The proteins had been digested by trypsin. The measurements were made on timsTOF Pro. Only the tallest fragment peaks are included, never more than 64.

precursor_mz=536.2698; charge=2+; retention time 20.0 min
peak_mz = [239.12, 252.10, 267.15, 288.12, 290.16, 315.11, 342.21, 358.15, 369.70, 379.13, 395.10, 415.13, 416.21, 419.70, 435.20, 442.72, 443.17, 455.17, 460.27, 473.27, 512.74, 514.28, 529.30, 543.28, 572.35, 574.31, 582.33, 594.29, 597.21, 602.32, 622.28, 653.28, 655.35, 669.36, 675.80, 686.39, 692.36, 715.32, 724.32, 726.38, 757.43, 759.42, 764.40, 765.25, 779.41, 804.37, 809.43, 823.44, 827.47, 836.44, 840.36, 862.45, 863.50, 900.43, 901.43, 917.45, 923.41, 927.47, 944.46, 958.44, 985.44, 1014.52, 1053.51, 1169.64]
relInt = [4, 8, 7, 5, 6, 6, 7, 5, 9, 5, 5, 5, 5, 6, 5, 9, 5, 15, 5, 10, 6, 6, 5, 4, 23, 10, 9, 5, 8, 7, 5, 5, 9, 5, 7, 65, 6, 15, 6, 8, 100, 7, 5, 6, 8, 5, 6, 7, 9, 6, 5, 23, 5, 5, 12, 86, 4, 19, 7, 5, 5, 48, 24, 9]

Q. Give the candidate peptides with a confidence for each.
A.
  GPC[+57.0215]ANNVRAI (high, 99%)

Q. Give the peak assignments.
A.
y7+	757.43
y8+	917.45
y6+	686.39
y9+	1014.52
y5+	572.35
b6-NH3+	597.21
y3-NH3+	342.21
b3+	315.11
y6-NH3+	669.36
y8-NH3+	900.43
b8++	435.20
PC[+57.0215]AN internal	443.17
b9-NH3+	923.41